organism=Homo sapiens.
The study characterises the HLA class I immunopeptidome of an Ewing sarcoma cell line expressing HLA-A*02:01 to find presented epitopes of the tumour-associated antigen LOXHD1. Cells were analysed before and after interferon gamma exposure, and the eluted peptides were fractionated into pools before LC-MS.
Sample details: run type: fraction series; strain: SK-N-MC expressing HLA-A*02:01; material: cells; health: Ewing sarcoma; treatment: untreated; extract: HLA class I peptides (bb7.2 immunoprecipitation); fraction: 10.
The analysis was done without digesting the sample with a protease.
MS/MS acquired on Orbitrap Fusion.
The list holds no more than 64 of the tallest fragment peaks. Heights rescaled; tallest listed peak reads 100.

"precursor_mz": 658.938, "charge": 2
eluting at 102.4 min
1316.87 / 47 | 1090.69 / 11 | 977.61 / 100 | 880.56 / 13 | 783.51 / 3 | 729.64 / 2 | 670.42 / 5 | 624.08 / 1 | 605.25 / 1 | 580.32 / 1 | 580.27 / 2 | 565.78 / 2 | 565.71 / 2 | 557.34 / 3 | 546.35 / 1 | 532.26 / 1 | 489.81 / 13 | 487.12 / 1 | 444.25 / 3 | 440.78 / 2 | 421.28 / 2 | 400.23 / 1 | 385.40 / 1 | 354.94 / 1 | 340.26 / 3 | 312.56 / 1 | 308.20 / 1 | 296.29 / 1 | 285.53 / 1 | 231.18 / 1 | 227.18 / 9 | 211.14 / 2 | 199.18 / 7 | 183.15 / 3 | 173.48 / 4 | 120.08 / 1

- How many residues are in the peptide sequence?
  Its length is 12 residues.

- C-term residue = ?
  Alanine, written A.

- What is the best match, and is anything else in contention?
  LLLPPLLLTPRA (confidence 99%)

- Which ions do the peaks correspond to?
  y9 at 977.61, precursor at 1316.87, y8 at 880.56, y10 at 1090.69, b2 at 227.18, a2 at 199.18, y6 at 670.42, y7 at 783.51, b3 at 340.26, internal LP-CO at 183.15, y4 at 444.25, y5 at 557.34, internal LP at 211.14, y8²⁺ at 440.78, internal LLPP at 421.28, internal LPP at 308.20

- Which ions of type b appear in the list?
  b2 and b3.

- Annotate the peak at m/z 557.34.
  m/z 557.34 = y5; the last 5 residues (LTPRA), charge 1+.

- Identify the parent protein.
  Prokineticin-2 (PROK2, Q9HC23), residues 13 to 24.

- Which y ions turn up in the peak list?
  y4, y5, y6, y7, y8, y9 and y10.